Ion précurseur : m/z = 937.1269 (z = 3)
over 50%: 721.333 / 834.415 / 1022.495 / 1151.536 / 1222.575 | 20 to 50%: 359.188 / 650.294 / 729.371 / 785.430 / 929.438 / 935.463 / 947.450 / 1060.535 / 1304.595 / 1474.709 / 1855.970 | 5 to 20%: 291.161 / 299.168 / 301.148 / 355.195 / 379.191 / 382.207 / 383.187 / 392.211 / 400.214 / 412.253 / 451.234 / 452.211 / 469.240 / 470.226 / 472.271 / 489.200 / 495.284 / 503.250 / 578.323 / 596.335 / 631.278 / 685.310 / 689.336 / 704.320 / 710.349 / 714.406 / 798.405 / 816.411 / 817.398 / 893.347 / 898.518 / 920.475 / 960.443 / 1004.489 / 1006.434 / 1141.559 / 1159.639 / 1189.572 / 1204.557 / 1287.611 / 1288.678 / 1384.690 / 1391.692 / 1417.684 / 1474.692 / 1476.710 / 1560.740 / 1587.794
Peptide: VQALTTDSMLEDLGIAESTIAEETSGK
Est. probability: 99%
Formula: C117H197N29O48S | Calculated monoisotopic mass: 2808.3587 Da | Intensity explained: 66% | Cleavages seen: 19 of 26 | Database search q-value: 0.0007 | From protein: Fibrous sheath CABYR-binding protein (Fscb, A1EGX6) | Position in protein: 358-384 | Protein's organism: Mus musculus | Measured neutral mass: 2808.359 Da | Order not shown by the fragments: V1-A3, T5-D7, S25-K27
Assigned peaks: 291.161 is y3, 392.211 is y4, 650.294 is y6, 721.333 is y7, 834.415 is y8, 935.463 is y9, 1022.495 is y10, 1151.536 is y11, 1222.575 is y12, 299.168 is b3, 412.253 is b4, 729.371 is b7, 816.411 is b8, 947.450 is b9, 1060.535 is b10, 1189.572 is b11, 1304.595 is b12, 1417.684 is b13, 1474.709 is b14, 1587.794 is b15, 503.250 is y5-H2O, 817.398 is y8-NH3, 1004.489 is y10-H2O, 1204.557 is y12-H2O, 495.284 is b5-H2O, 596.335 is b6-H2O, 798.405 is b8-H2O, 929.438 is b9-H2O, 489.200 is int. MLED

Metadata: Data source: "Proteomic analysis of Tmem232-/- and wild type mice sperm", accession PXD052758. The analysed material came from Mus musculus. The sample: material: sperm from caudal epididymis; time: 8 weeks old; multiplexed genotypes: Tmem232 knockout and wild type. Digestion was done with trypsin. Recorded on timsTOF Pro. Processing: isotope clusters collapsed and converted to charge 1; other peaks left as measured.